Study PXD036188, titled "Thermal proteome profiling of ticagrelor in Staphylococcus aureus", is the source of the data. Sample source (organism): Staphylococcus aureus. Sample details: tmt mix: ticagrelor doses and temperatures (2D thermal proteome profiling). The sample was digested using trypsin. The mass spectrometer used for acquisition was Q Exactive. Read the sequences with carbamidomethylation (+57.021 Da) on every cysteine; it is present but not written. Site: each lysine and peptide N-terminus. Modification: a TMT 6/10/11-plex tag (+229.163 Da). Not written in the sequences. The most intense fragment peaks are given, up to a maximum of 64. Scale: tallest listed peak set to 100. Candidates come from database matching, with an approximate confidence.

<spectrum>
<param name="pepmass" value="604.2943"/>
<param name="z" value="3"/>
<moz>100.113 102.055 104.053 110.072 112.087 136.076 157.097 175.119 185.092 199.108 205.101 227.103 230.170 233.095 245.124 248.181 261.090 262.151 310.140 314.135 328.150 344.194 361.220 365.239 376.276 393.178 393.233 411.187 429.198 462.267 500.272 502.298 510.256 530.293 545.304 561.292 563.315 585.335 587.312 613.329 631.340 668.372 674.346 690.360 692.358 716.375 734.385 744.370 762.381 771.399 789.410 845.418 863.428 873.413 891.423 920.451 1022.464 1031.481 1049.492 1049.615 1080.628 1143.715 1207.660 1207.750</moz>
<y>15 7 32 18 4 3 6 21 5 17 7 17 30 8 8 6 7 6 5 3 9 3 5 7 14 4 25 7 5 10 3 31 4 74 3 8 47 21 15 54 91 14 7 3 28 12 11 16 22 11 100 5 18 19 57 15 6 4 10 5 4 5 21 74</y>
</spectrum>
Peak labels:
E immonium	102.06
M immonium	104.05
H immonium	110.07
R-NH3 immonium	112.09
Y immonium	136.08
y1	175.12
int(PE-CO)	199.11
int(TM-CO)	205.10
int(PE)	227.10
whole tag	230.17
int(TM)	233.10
y2-NH3	245.12
int(ME)	261.09
y2	262.15
int(PET-H2O)	310.14
int(PET)	328.15
y3-NH3	344.19
y3	361.22
a1	365.24
b1	393.23
int(PETT)	429.20
y4	462.27
a2	502.30
b2	530.29
y5-H2O	545.30
y5	563.32
b3-H2O	613.33
b3	631.34
y6-H2O	674.35
y6	692.36
a4	734.39
b4-H2O	744.37
b4	762.38
y7-H2O	771.40
y7	789.41
a5	863.43
b5-H2O	873.41
b5	891.42
y8	920.45
b6	1022.46
y9-H2O	1031.48
y9	1049.49
Candidate peptides:
  YHTMEMPETTVSR [high]
PTMs: only the fixed ones
Elemental formula: C74[13C]4H124N19[15N]O25S2
Theoretical neutral mass: 1809.8592 Da
Precursor error: +1.0 ppm
Matched intensity: 78%
Bond coverage: 12 of 12
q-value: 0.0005
Protein match: Putative cysteine ligase BshC (bshC, Q99UT3)
Taxon: Staphylococcus aureus
Observed mass: 1809.861 Da
Order not shown by the fragments: none